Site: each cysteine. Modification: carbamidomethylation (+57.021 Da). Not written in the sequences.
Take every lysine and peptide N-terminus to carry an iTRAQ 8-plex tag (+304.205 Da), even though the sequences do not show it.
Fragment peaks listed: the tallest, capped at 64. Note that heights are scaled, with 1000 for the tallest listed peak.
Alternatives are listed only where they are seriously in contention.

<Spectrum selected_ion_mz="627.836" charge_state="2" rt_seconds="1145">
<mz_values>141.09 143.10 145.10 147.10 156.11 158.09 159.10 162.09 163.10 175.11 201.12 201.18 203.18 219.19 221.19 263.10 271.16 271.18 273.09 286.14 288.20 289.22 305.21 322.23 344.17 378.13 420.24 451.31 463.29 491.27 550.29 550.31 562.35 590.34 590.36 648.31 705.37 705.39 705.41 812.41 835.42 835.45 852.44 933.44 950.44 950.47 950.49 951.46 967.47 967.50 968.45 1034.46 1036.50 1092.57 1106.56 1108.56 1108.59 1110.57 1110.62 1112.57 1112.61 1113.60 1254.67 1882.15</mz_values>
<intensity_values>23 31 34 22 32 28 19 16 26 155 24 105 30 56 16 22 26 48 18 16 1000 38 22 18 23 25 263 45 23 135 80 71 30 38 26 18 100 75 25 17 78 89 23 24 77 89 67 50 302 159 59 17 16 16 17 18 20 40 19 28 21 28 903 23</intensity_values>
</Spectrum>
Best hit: DAVDFDIR
Match probability: 99%
Modifications: only the fixed ones
Elemental formula: C48[13C]7H87N14[15N]O18
Calculated mass: 1253.6559 Da
Share of listed intensity explained: 47%
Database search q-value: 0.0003
Precursor neutral mass: 1253.657 Da
Peaks accounted for: [(175.11, "y1 +R"), (288.20, "y2 +I"), (550.29, "y4 +FD"), (835.42, "y7 +AVD"), (420.24, "b1 +D"), (491.27, "b2 +A"), (590.34, "b3 +V"), (705.37, "b4 +D"), (852.44, "b5 +F"), (967.47, "b6 +D"), (158.09, "y1-NH3"), (271.18, "y2-NH3"), (648.31, "y5-NH3"), (463.29, "a2"), (562.35, "a3"), (286.14, "int. AVD")]

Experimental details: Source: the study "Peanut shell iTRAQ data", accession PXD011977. Biological source: Arachis hypogaea. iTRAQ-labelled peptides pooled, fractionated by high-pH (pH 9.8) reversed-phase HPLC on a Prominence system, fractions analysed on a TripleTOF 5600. Recorded for this sample: run type: fraction series; material: shell; extract: high-pH reversed-phase peptide fraction; itraq channels: mixed treatment conditions. Digestion protease: trypsin. Mass spectrometer: TripleTOF 5600.